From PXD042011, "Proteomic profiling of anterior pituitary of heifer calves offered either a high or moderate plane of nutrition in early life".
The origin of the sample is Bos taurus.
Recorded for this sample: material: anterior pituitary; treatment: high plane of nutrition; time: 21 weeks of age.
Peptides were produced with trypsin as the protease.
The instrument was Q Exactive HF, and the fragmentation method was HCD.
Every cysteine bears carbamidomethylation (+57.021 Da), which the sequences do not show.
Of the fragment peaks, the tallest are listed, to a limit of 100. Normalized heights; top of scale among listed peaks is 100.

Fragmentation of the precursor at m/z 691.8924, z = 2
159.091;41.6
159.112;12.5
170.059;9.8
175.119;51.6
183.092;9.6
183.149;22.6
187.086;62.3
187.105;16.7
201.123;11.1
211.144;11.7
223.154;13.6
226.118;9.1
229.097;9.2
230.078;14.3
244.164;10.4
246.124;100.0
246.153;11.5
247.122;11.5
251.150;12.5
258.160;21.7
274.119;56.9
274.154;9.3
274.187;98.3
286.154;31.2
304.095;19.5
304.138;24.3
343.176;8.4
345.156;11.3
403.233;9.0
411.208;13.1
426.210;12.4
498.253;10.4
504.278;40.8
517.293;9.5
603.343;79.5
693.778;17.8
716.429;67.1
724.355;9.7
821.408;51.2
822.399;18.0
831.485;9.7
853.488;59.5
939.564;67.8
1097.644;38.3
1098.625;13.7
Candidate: VWGTPLLQLEAR [good]
Calculated mass: 1381.7718 Da
Mass error: -1.1 ppm
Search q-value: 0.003
Protein's organism: Bos taurus
Observed mass: 1381.770 Da
Order not fixed by the main ion series: V1-W2, P5-E10
Assignments:
y1 +R	175.119
y2 +A	246.153
y8	939.564
y10 +GT	1097.644
b2 +VW	286.154
b3 +G	343.176
b4-H2O	426.210
a2	258.160
int(WGT)	345.156
W immonium	159.091